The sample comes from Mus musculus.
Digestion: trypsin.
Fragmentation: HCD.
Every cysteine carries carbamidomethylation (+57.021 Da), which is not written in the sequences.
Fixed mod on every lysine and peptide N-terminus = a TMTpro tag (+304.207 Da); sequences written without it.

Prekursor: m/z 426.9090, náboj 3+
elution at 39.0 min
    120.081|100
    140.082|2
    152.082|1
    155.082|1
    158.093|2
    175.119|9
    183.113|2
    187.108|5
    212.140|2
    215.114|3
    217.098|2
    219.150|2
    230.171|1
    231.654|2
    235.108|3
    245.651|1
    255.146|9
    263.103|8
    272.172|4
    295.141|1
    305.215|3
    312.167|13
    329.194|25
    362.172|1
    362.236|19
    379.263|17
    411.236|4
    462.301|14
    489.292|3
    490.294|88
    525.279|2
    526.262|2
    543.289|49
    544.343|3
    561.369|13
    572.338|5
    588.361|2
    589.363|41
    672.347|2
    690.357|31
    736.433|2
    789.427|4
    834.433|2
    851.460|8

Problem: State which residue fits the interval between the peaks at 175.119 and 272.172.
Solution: Between the peaks lies a gap of 97.053, matching proline (P), for which the residue mass is 97.053.

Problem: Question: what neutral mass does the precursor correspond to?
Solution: A neutral mass of 1277.705 Da follows from (m/z − 1.00728) × 3.

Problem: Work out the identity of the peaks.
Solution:
175.119 → y1
272.172 → y2
329.194 → y3
543.289 → y5
690.357 → y6
789.427 → y7
362.236 → b1
490.294 → b2
589.363 → b3
736.433 → b4
851.460 → b5
158.093 → y1-NH3
255.146 → y2-NH3
312.167 → y3-NH3
411.236 → y4-NH3
525.279 → y5-H2O
526.262 → y5-NH3
672.347 → y6-H2O
572.338 → b3-NH3
834.433 → b5-NH3
462.301 → a2
561.369 → a3
155.082 → int(GP)
235.108 → int(FD-CO)
263.103 → int(FD)
362.172 → int(VFD)
120.081 → imm(F)
305.215 → whole tag

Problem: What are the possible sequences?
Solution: GQVFDVGPR
Match probability: 99%
Competing matches: nothing close

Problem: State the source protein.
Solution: Mitogen-activated protein kinase 1 (Mapk1, P63085), residues 14 to 22; number of other genes with the same peptide: 1.

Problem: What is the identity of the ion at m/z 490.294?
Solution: The annotation at m/z 490.294 is b2, which stands for the first 2 residues (GQ), charge 1+.

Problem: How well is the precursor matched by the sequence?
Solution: Expected m/z 426.9090; deviation -0.1 ppm.

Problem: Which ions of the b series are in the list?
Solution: b1, b2, b3, b4 and b5.